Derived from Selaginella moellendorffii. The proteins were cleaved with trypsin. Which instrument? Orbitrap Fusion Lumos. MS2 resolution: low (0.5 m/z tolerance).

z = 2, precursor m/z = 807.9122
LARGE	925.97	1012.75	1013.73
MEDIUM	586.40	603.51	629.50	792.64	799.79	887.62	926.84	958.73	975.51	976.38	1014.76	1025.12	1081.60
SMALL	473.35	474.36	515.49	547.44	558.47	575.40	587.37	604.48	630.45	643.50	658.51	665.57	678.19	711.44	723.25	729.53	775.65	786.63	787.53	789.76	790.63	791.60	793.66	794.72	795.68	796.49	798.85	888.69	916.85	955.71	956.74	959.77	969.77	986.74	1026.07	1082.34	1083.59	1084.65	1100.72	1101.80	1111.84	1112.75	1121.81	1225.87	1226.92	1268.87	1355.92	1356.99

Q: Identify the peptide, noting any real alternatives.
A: FLENVGYYNPITGK, 99%

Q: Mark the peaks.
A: 515.49 is y5 | 547.44 is y10-H2O²⁺ | 586.40 is b5-NH3 | 587.37 is b5-NH3 isotope | 603.51 is b5 | 604.48 is b5 isotope | 629.50 is y6 | 643.50 is b6-NH3 | 678.19 is y12²⁺ | 775.65 is y7-NH3 | 792.64 is y7 | 793.66 is y7 isotope | 955.71 is y8 | 956.74 is y8 isotope | 986.74 is b8 | 1012.75 is y9 | 1013.73 is y9 isotope | 1100.72 is b9 | 1111.84 is y10 | 1112.75 is y10 isotope | 1225.87 is y11 | 1226.92 is y11 isotope